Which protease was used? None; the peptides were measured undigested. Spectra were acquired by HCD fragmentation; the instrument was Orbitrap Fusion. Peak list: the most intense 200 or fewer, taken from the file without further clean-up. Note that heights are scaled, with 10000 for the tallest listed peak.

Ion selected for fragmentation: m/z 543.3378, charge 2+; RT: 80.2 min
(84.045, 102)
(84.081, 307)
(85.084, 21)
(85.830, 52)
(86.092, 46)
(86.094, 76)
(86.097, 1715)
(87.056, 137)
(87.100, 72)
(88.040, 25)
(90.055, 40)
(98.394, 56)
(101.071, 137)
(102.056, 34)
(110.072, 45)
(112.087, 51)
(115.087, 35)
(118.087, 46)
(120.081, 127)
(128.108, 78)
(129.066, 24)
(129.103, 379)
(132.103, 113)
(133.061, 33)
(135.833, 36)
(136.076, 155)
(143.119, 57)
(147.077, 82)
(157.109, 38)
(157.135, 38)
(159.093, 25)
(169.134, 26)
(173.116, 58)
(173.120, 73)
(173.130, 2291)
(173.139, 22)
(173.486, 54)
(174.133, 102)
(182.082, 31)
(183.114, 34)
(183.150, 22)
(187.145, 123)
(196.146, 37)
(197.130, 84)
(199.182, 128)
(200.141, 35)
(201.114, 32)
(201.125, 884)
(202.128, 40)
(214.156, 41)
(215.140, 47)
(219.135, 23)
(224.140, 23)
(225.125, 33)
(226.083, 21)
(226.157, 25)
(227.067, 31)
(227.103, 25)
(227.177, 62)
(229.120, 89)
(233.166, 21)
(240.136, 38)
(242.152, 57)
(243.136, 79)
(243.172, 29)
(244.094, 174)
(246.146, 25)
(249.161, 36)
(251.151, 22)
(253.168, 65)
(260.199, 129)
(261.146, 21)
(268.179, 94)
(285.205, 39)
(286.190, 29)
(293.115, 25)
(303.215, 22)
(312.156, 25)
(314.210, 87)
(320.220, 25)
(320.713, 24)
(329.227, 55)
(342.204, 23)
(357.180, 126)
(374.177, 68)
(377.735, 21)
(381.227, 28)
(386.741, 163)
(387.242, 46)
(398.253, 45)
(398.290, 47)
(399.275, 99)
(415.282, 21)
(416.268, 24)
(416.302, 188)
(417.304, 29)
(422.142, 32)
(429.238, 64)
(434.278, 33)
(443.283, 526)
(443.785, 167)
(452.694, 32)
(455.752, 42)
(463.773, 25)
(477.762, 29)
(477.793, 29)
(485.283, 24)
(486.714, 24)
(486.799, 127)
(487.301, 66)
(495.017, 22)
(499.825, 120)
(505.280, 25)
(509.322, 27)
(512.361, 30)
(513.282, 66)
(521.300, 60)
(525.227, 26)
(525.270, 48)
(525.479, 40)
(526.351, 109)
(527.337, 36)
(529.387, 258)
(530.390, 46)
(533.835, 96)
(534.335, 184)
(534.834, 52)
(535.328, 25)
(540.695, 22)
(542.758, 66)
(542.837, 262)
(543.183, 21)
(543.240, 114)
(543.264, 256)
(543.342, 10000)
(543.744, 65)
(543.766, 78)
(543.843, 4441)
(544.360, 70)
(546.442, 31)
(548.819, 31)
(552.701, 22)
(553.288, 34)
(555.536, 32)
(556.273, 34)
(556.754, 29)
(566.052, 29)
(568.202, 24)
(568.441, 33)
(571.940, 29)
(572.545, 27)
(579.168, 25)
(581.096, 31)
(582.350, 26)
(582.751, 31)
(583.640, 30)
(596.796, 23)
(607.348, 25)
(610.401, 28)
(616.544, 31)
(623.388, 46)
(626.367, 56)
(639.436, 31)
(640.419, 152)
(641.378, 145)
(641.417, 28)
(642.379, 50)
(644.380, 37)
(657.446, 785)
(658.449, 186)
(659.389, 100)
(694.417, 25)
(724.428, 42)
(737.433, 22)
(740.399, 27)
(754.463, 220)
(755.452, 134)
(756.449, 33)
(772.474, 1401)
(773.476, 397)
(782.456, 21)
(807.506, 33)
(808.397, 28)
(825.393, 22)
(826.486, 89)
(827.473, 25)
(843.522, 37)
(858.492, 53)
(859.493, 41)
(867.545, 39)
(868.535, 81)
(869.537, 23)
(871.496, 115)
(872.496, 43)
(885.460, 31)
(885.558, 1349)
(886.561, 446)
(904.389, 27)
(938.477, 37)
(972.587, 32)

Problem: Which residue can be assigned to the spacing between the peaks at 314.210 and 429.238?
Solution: Gap 115.028: aspartate (D), residue mass 115.027.

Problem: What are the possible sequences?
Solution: SLLDQLRKL
Est. probability: 99%

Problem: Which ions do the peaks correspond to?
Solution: 543.342: parent^2, 543.843: parent^2 13C, 173.130: a2, 86.097: imm(L/I), 772.474: y6, 885.558: y7, 201.125: b2, 657.446: y5, 443.283: y7^2, 886.561: y7 13C, 773.476: y6 13C, 84.081: imm(K-NH3), 529.387: y4, 754.463: y6-H2O, 416.302: y3, 658.449: y5 13C, 534.335: parent-H2O^2, 244.094: internal DQ, 443.785: y7^2 13C, 386.741: y6^2, 640.419: y5-NH3, 101.071: imm(Q), 755.452: y6-NH3, 260.199: y2, 199.182: internal LL-CO, 357.180: internal LDQ, 499.825: y8^2, 132.103: y1, 526.351: internal QLRK, 84.045: imm(Q-NH3), 174.133: a2 13C, 399.275: y3-NH3, 826.486: b7, 229.120: internal LD, 314.210: b3, 868.535: y7-NH3, 87.100: imm(L/I) 13C, 513.282: internal DQLR, 429.238: b4, 227.177: internal LL, 242.152: internal QL, 329.227: y5^2, 534.834: parent-H2O^2 13C, 112.087: imm(R-NH3), 398.290: y3-H2O, 387.242: y6^2 13C, 530.390: y4 13C, 398.253: internal QLR, 214.156: internal QL-CO, 202.128: b2 13C, 867.545: y7-H2O, 285.205: internal RK, 183.114: b2-H2O, 434.278: y7-H2O^2, 756.449: y6-NH3 13C, 512.361: y4-NH3, 417.304: y3 13C, 477.793: b8^2, 243.172: y2-NH3, 641.417: y5-NH3 13C, 88.040: imm(D), 320.713: y5-NH3^2, 342.204: internal LLD, 869.537: y7-NH3 13C, 377.735: y6-H2O^2, 85.084: imm(K-NH3) 13C

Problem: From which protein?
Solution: Cyclic AMP-responsive element-binding protein 3 (CREB3, O43889), residues 205 to 213.